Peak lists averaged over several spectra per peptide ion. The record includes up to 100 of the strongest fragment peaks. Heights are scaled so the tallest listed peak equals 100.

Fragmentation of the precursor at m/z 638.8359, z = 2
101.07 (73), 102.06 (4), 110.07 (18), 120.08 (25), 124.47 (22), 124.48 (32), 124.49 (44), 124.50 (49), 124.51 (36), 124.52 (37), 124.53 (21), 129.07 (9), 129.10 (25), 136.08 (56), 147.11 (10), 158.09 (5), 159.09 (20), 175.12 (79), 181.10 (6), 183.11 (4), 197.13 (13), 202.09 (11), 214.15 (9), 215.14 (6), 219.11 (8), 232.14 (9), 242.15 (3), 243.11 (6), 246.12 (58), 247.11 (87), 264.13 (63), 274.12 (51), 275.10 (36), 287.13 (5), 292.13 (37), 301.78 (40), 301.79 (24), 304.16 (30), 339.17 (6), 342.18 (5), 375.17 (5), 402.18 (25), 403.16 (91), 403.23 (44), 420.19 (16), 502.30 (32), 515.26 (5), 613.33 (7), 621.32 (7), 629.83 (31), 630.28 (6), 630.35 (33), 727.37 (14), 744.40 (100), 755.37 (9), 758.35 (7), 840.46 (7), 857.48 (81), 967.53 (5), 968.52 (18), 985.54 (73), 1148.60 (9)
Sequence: QYQLNQVVER
Assignment confidence: 0.99
Theoretical neutral mass: 1275.6571 Da; Bond coverage: 9 of 9; Species: Escherichia coli
Assignments: {"y1": 175.12, "y2": 304.16, "y3": 403.23, "y4": 502.30, "y5": 630.35, "y6": 744.40, "y7": 857.48, "y8": 985.54, "y9": 1148.60, "b2": 292.13, "b3": 420.19, "y1-NH3": 158.09, "y2-NH3": 287.13, "y5-NH3": 613.33, "y6-NH3": 727.37, "y7-NH3": 840.46, "y8-H2O": 967.53, "y8-NH3": 968.52, "b2-H2O": 274.12, "b2-NH3": 275.10, "b3-H2O": 402.18, "b3-NH3": 403.16, "b4-H2O": 515.26, "b5-NH3": 630.28, "b6-NH3": 758.35, "a1": 101.07, "a2": 264.13, "p-H2O^2": 629.83, "int. QL-CO": 214.15, "int. QL": 242.15, "int. NQ": 243.11, "int. NQV": 342.18, "immonium E": 102.06, "immonium Y": 136.08}

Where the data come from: The sample is from Escherichia coli. Spectra were acquired by HCD fragmentation.